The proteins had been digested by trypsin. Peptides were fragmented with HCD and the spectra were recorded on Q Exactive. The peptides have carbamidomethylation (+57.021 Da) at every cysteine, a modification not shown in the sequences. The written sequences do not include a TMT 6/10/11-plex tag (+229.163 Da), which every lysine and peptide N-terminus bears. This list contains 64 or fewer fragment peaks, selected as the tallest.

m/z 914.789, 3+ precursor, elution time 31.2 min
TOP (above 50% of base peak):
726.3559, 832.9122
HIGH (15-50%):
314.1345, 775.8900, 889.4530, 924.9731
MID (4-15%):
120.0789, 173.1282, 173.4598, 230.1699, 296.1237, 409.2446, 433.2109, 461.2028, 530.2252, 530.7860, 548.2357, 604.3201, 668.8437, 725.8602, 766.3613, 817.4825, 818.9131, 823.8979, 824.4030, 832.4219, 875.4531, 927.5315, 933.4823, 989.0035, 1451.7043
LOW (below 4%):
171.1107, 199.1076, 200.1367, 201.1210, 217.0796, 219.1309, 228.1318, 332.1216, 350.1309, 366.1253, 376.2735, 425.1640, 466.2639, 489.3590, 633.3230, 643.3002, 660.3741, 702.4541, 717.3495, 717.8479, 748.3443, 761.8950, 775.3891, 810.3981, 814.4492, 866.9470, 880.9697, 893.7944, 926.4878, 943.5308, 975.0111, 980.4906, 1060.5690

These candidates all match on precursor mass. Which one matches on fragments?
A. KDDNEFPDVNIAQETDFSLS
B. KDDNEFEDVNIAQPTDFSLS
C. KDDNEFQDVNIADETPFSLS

Option B: KDDNEFEDVNIAQPTDFSLS.

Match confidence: 0.99
Peaks accounted for: 832.9122: b10 2+; 726.3559: b8 2+; 775.8900: b9 2+; 889.4530: b11 2+; 314.1345: internal-PTD; 924.9731: b12 2+; 989.0035: b13 2+; 668.8437: b7 2+; 824.4030: b10-NH3 2+; 766.3613: y7; 296.1237: internal-PTD-H2O; 604.3201: b6 2+; 530.7860: b5 2+; 409.2446: b3 2+; 230.1699: intact tag; 548.2357: internal-PTDFS; 120.0789: Imm-F; 817.4825: b3; 461.2028: internal-PTDF; 1451.7043: b8; 199.1076: internal-PT; 980.4906: b13-NH3 2+; 717.8479: b8-NH3 2+; 201.1210: y2-H2O; 228.1318: internal-NI; 702.4541: b2; 717.3495: b8-H2O 2+; 219.1309: y2; 748.3443: y7-H2O; 466.2639: b4 2+; 1060.5690: b5; 217.0796: internal-TD